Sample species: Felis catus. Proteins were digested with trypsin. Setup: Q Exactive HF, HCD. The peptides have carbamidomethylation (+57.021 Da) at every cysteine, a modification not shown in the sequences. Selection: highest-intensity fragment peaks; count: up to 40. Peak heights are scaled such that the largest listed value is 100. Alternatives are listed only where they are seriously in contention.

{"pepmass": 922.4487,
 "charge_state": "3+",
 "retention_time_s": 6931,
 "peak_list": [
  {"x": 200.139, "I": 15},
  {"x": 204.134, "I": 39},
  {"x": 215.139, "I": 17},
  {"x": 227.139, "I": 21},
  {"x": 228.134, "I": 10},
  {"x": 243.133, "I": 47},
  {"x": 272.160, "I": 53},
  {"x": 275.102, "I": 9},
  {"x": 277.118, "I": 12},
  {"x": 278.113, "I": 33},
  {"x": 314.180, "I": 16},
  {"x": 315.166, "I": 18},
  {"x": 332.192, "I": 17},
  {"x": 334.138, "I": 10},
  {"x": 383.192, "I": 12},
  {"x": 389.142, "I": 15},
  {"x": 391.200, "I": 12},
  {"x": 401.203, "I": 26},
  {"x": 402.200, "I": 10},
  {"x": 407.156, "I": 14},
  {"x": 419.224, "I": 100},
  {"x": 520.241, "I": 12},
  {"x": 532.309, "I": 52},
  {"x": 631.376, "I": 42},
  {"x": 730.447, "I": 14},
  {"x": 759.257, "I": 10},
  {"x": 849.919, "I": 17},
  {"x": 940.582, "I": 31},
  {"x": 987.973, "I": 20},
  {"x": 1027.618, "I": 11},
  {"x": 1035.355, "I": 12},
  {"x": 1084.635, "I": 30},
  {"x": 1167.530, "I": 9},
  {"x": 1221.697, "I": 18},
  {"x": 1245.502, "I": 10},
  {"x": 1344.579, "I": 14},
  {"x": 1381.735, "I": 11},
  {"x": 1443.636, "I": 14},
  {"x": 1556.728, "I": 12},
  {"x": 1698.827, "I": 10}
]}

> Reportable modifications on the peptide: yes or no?
Nope.

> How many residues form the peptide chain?
The peptide has 25 residues.

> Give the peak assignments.
200.139: internal NI-CO, 204.134: y2, 215.139: internal LE-CO, 228.134: internal NI, 243.133: internal LE, 272.160: b3, 277.118: internal FE, 278.113: internal YN, 314.180: y3-H2O, 315.166: y3-NH3, 332.192: y3, 334.138: internal FEG, 383.192: b4-H2O, 389.142: internal EYN-H2O, 391.200: internal YNI, 401.203: b4, 402.200: y4-NH3, 407.156: internal EYN, 419.224: y4, 520.241: internal LEYN, 532.309: y5, 631.376: y6, 730.447: y7, 849.919: y16++, 940.582: y9, 987.973: y18++, 1027.618: y10, 1084.635: y11, 1221.697: y12, 1381.735: y13, 1698.827: y16

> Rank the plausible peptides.
SALEYNIFEGMECHGSPLVVISQGK (prob. 0.99)

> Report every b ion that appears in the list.
b3 and b4.

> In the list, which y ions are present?
y2, y3, y4, y5, y6, y7, y9, y10, y11, y12, y13, y16 and y18.

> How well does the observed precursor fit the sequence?
Theoretical m/z 922.4473; mass error +1.5 ppm.